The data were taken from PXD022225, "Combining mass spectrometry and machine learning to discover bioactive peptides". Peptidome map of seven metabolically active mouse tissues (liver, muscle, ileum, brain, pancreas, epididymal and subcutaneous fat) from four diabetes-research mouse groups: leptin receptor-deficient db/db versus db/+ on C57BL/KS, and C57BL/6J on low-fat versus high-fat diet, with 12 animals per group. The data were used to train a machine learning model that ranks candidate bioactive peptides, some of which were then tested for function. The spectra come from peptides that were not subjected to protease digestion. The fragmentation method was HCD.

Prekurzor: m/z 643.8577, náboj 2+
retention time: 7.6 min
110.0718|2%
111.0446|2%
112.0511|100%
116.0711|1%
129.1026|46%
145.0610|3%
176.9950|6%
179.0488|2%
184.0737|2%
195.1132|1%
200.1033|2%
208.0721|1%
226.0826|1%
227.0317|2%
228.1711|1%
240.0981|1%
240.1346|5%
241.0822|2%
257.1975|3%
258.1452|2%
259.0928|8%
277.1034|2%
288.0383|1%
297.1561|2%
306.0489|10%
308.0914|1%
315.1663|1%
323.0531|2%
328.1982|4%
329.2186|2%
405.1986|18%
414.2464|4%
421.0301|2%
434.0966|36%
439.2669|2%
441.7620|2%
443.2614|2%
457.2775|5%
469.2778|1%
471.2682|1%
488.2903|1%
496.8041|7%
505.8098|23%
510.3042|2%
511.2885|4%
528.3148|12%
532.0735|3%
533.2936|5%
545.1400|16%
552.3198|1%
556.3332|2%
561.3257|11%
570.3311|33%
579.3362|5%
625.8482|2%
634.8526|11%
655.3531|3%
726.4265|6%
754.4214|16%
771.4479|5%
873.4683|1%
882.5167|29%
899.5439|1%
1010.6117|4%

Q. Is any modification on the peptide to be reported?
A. No modification to report.

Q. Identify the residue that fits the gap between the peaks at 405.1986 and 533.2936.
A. It works out to 128.0950, which fits lysine (K) (residue mass 128.0950).

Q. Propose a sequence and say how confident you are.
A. ASVRGPSVKKEE
Probability: 99%
Could also be: -

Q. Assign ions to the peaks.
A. 277.1034: y2; 405.1986: y3; 533.2936: y4; 873.4683: y8; 258.1452: b3; 414.2464: b4; 471.2682: b5; 655.3531: b7; 754.4214: b8; 882.5167: b9; 441.7620: b9^2+; 1010.6117: b10; 505.8098: b10^2+; 570.3311: b11^2+; 259.0928: y2-H2O; 240.1346: b3-H2O; 496.8041: b10-H2O^2+; 561.3257: b11-H2O^2+; 726.4265: a8; 634.8526: prec-H2O^2+

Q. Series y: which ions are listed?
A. y2, y3, y4 and y8.

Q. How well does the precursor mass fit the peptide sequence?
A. Taking 643.8568 as the calculated m/z, the error equals +1.4 ppm.

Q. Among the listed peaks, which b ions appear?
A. b3, b4, b5, b7, b8, b9, b10 and b11.

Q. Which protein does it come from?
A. B-cell receptor-associated protein 31 (Bcap31, Q61335), residues 234 to 245.